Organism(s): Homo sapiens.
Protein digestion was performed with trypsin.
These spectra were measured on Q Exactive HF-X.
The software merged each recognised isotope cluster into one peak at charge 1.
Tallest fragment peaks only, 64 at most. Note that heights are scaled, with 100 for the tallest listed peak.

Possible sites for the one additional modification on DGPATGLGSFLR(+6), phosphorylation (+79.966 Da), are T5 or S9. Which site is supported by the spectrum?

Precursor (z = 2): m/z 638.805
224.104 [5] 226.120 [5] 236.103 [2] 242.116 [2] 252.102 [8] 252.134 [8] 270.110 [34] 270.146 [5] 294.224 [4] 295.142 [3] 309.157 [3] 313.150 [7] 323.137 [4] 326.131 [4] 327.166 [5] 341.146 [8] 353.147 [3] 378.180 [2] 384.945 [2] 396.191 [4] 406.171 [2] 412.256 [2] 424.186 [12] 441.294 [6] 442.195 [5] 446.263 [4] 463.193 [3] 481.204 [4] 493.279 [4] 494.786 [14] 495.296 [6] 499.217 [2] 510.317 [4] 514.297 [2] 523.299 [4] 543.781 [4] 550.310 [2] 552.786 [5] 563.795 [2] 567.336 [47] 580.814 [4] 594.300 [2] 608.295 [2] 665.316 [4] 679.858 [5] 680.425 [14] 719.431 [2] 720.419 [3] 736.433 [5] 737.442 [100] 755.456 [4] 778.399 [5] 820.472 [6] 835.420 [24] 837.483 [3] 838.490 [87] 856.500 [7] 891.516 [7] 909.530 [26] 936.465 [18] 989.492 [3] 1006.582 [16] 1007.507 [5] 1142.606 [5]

The site is S9, and the peptide is written DGPATGLGS(ph)FLR(+6). The evidence from b5 at 442.195, y6 at 778.399 and y7 at 835.420 fits S9 and not T5.

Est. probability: 0.99
Marked peaks:
226.120  int(GPA)
242.116  a3
252.102  b3-H2O
252.134  int(PAT-H2O)
270.110  b3
270.146  int(PAT)
294.224  y2
313.150  a4
323.137  b4-H2O
327.166  int(GPAT)
341.146  b4
424.186  b5-H2O
441.294  y3
442.195  b5
481.204  b6-H2O
499.217  b6
510.317  y4-H3PO4
543.781  y10-H2O²⁺
552.786  y10²⁺
567.336  y5-H3PO4
608.295  y4
665.316  y5
680.425  y6-H3PO4
737.442  y7-H3PO4
778.399  y6
835.420  y7
838.490  y8-H3PO4
909.530  y9-H3PO4
936.465  y8
989.492  y9-H2O
1006.582  y10-H3PO4
1007.507  y9